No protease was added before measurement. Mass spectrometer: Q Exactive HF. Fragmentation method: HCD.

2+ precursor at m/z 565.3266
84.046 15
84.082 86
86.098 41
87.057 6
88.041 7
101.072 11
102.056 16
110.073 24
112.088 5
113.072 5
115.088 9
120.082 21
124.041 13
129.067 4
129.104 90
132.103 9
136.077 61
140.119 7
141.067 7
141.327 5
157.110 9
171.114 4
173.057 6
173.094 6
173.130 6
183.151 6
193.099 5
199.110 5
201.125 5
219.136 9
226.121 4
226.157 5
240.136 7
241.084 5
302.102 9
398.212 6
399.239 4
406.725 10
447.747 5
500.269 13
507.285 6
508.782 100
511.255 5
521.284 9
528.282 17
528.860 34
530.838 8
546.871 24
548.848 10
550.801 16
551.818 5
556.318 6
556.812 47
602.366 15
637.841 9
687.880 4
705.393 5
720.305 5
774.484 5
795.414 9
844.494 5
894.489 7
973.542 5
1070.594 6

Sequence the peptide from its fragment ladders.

The 2+ precursor at m/z 565.3266 corresponds to a neutral mass of 1128.639 Da.

Starting from water plus a proton (19.018), the y series reads from the C-terminus:
y1 132.103: +113.085 = L/I
y2 219.136: +87.033 = S
y 602.366: +383.230 = a gap that this step does not resolve
y 844.494: +242.128 = a gap (could be E + L/I, or K + N, in either order)
y 973.542: +129.048 = E
How far from the last y ion to MH+? 156.10 = R

Start at 1.007 (a proton) and follow the b series from the N-terminus:
b 399.239: +398.232 = a gap that this step does not resolve
b 528.282: +129.043 = E

Across the two ladders, b 399.239 to the complement of y 844.494: 113.08 = L/I

Result: RELE<gap 383.230>SL, incomplete where a mass is shown. L = Leu or Ile.

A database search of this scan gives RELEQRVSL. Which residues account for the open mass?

QRV weighs 383.228, for the gap of 383.230.
Whole peptide: calculated 1128.625 Da, measured 1128.639.

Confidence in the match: 0.99
Ion assignments:
84.046  imm E-H2O
86.098  imm L/I
101.072  imm Q
102.056  imm E
112.088  imm R-NH3
132.103  y1
201.125  y2-H2O
219.136  y2
398.212  b6-NH3^2+
399.239  b3
406.725  b6^2+
447.747  b7-NH3^2+
511.255  b4-NH3
528.282  b4
556.318  precursor-H2O^2+
556.812  precursor-NH3^2+
602.366  y5
795.414  b6-NH3
844.494  y7
894.489  b7-NH3
973.542  y8